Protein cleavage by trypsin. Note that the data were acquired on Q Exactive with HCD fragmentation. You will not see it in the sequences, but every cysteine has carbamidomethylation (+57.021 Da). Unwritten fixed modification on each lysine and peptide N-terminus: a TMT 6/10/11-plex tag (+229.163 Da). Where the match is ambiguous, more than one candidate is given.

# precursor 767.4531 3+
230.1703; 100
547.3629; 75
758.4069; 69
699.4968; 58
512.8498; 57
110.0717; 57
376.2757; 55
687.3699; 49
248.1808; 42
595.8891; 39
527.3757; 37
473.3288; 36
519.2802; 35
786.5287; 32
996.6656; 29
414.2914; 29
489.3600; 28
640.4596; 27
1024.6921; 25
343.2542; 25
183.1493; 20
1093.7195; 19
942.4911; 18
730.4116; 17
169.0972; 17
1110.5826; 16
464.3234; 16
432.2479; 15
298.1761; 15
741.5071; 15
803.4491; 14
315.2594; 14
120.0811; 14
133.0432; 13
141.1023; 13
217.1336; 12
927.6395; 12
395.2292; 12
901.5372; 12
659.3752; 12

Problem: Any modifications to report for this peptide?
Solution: Nope.

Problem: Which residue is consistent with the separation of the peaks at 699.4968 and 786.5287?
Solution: They sit 87.0319 apart, and that matches serine (S) (residue mass 87.0320).

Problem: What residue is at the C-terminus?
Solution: Lysine (K)

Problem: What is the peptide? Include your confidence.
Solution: MASPAAPSPAPPPISPIIK
How sure: near certain
Alternative assignments: none in contention

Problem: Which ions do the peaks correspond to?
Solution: {"y(1)+": 376.28, "y(2)+": 489.36, "y(4)+": 699.50, "y(5)+": 786.53, "y(7)+": 996.67, "y(8)+": 1093.72, "y(8)++": 547.36, "y(9)++": 595.89, "b(2)+": 432.25, "b(3)+": 519.28, "b(5)+": 687.37, "b(6)+": 758.41, "b(8)+": 942.49, "b(10)+": 1110.58, "a(5)+": 659.38, "a(6)+": 730.41, "int PA-CO": 141.10, "int PA": 169.10, "int PIS": 298.18, "int PPIS": 395.23, "intact tag": 230.17}